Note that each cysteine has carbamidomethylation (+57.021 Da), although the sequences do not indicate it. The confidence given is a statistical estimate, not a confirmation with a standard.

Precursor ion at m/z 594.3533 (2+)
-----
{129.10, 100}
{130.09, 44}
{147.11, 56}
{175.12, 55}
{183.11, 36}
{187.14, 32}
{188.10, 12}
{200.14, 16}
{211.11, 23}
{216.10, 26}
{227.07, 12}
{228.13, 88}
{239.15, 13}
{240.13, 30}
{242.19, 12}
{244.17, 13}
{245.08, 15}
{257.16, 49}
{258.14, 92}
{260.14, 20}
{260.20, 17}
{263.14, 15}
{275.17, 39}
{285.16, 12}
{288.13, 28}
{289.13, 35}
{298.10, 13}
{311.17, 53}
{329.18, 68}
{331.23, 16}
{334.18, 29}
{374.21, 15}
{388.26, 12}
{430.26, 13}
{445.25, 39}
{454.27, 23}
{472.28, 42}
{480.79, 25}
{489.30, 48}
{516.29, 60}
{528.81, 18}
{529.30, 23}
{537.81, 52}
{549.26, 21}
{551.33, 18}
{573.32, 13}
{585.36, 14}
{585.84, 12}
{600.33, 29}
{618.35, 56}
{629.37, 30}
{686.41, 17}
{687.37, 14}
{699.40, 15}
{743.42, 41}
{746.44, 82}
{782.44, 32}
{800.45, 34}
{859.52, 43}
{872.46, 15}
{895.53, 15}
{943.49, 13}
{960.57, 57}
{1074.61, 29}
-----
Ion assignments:
147.11  y1
275.17  y2
388.26  y3
489.30  y4
618.35  y5
746.44  y6
859.52  y7
430.26  y7++
960.57  y8
480.79  y8++
1074.61  y9
537.81  y9++
228.13  b2
329.18  b3
699.40  b6
800.45  b7
129.10  y1-H2O
130.09  y1-NH3
257.16  y2-H2O
258.14  y2-NH3
472.28  y4-NH3
600.33  y5-H2O
528.81  y9-H2O++
529.30  y9-NH3++
211.11  b2-NH3
311.17  b3-H2O
782.44  b7-H2O
895.53  b8-H2O
200.14  a2
585.84  precursor-NH3++
188.10  int(NT-CO)
216.10  int(NT)
242.19  int(LK)
Likeliest peptide: INTLKETIQK (0.99)
Modifications: none
Chemical formula: C52H94N14O17
Calculated monoisotopic mass: 1186.6921 Da
Precursor error: -0.1 ppm
Matched intensity: 64%
Protein's organism: Homo sapiens

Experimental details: The material is from Homo sapiens. Recorded for this sample: clinical group: histologically normal; time: fetal; material: ovary; extract: basic reversed-phase peptide fractionation; method: basic reversed-phase fractionation, LTQ Orbitrap Elite; fraction: 05. Digestion protease: trypsin. Ions fragmented via HCD.